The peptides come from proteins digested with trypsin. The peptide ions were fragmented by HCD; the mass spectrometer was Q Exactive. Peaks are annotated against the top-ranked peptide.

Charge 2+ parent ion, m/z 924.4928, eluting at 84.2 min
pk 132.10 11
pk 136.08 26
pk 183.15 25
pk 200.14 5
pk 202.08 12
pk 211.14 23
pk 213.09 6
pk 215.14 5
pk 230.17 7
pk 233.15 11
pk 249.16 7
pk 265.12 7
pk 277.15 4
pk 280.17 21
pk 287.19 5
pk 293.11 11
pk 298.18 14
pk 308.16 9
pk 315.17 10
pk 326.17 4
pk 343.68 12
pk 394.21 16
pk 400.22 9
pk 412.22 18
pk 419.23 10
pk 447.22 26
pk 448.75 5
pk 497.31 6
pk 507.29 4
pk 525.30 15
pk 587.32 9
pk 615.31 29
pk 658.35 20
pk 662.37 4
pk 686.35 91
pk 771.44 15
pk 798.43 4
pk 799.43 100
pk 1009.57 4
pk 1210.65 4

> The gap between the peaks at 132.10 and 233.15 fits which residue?
They sit 101.05 apart, and that matches threonine (T) (residue mass 101.05).

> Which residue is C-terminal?
L/I = leucine or isoleucine.

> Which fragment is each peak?
y1 132.10
y2 233.15
b1 287.19
b2 447.22
b4 615.31
b5 686.35
b6 799.43
b8 1009.57
b10 1210.65
y2-18 215.14
a2 419.23
a4 587.32
a5 658.35
a6 771.44
internal LP-28 183.15
internal SN 202.08
internal LP 211.14
internal LY-28 249.16
internal YE-28 265.12
internal LY 277.15
internal PLS-18 280.17
internal YE 293.11
internal PLS 298.18
internal LSN 315.17
internal PLSN 412.22
internal PLSNL 525.30
imm. Y 136.08
cleaved tag 230.17

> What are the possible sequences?
[TMT6plex]-GC[Carbamidomethyl]PAALPLSNLYETL
How sure: 99%

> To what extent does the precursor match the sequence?
Error +0.5 ppm vs. calculated m/z 924.4924.

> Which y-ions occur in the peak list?
y1 and y2.

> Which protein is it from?
Transforming growth factor-beta-induced protein ig-h3 (TGFBI, Q15582), residues 96 to 110.

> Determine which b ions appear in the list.
b1, b2, b4, b5, b6, b8 and b10.